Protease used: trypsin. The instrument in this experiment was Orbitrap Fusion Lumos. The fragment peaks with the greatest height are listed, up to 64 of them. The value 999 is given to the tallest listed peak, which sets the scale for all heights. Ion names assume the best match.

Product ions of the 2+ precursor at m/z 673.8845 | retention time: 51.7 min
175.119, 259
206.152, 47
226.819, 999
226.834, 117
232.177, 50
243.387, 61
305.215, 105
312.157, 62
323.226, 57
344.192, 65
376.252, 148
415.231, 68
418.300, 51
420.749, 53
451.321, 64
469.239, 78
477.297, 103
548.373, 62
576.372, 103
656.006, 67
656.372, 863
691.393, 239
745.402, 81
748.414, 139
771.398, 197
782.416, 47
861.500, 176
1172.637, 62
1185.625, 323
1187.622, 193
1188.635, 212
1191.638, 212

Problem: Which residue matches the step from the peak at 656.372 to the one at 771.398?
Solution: It works out to 115.026, which fits asparagine (N) with deamidation (residue mass 115.027).

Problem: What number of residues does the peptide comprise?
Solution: 10 residues in total.

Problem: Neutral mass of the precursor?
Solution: The m/z less the proton mass (1.00728), all multiplied by 2, is 1345.754 Da.

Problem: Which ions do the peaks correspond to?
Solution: {"175.12": "y1 +R", "656.37": "y6", "771.40": "y7 +N(+0.98)", "376.25": "b1 +(+304.21)-A", "477.30": "b2 +T", "576.37": "b3 +V", "691.39": "b4 +N(+0.98)", "748.41": "b5 +G", "861.50": "b6 +L", "1172.64": "b9 +PVD", "469.24": "y4-NH3", "548.37": "a3", "312.16": "int(PVD)", "305.22": "cleaved tag"}

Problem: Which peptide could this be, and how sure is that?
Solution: (+304.21)-ATVN(+0.98)GLPVDR
Certainty: 99%